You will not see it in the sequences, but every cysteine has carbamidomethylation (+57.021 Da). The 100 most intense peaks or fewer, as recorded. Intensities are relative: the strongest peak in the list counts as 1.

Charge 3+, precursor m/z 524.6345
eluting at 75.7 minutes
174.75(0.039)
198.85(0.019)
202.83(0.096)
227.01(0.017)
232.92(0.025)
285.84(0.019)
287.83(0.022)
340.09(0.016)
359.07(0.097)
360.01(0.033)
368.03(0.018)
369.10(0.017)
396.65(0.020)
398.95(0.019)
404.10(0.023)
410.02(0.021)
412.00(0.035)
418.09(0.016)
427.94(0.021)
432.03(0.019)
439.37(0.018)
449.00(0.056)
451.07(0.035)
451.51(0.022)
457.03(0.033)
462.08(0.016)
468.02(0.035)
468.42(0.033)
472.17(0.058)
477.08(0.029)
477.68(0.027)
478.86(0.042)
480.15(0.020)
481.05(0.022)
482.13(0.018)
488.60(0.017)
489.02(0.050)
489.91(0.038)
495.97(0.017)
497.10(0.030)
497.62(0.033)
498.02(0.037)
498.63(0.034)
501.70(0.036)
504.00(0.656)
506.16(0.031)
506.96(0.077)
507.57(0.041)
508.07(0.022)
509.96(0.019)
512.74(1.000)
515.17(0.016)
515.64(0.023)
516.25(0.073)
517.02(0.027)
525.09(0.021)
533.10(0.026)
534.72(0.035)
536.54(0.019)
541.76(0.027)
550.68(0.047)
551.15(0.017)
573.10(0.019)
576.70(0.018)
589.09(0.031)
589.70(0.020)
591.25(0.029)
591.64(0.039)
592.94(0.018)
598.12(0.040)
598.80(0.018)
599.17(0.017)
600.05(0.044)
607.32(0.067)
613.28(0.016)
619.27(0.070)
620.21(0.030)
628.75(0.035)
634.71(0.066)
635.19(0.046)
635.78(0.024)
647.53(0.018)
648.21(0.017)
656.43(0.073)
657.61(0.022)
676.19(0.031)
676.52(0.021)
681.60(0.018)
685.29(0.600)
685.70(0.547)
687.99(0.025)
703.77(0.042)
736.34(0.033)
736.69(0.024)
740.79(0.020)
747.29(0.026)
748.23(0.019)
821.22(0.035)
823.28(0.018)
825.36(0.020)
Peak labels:
ion	m/z
y3 +ALR	359.07
y4 +L	472.17
y5 +F	619.27
y6 +Q	747.29
y12^2	685.29
b2 +TT	202.83
b5 +TSI	504.00
y3+i	360.01
y5+i	620.21
Putative peptide: TTTSIHLAQFLALR
Est. probability: 0.99
Modifications: none | Molecular formula: C71H118N20O20 | Monoisotopic mass: 1570.8831 Da | Matched intensity: 29% | Cleavages seen: 6 of 13 | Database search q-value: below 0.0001 | Precursor neutral mass: 1570.882 Da

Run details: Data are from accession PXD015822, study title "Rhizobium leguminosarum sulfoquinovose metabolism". Species of origin: Rhizobium cf. leguminosarum. Conditions of this sample: material: whole cell lysate; treatment: sulfoquinovose. Peptides were produced with trypsin as the protease. Run on LTQ Orbitrap Elite, fragmented with CID. MS2 resolution: low (0.5 m/z tolerance).